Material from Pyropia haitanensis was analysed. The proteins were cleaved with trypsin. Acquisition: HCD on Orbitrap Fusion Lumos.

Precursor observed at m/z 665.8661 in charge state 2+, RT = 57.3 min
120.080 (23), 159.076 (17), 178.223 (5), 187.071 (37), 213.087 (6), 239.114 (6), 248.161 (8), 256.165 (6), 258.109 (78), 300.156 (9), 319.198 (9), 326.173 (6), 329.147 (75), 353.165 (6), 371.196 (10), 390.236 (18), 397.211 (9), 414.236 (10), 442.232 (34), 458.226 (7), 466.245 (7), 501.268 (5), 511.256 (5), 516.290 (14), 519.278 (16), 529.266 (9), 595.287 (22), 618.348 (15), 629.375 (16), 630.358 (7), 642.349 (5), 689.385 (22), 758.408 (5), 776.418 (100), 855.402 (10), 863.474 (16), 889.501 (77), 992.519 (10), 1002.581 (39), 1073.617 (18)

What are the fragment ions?
248.161: y2+ +TK
319.198: y3+ +A
390.236: y4+ +A
519.278: y5+ +E
618.348: y6+ +V
689.385: y7+ +A
776.418: y8+ +S
889.501: y9+ +I
1002.581: y10+ +L
1073.617: y11+ +A
187.071: b2+ +DA
258.109: b3+ +A
329.147: b4+ +A
442.232: b5+ +L
642.349: b7+ +IS
501.268: y5-H2O+
758.408: y8-H2O+
159.076: a2+
414.236: a5+
256.165: internal-AAL
300.156: internal-AVE
371.196: internal-AVEA

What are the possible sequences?
DAAALISAVEAATK [99%]
Apparently also in the isolation window: THNLEPYFESFINNLR (3+), giving b2+ 239.114, b4+ 466.245, y4+ 516.290, b5+ 595.287, y5+ 629.375, b7+ 855.402, y7+ 863.474, y8+ 992.519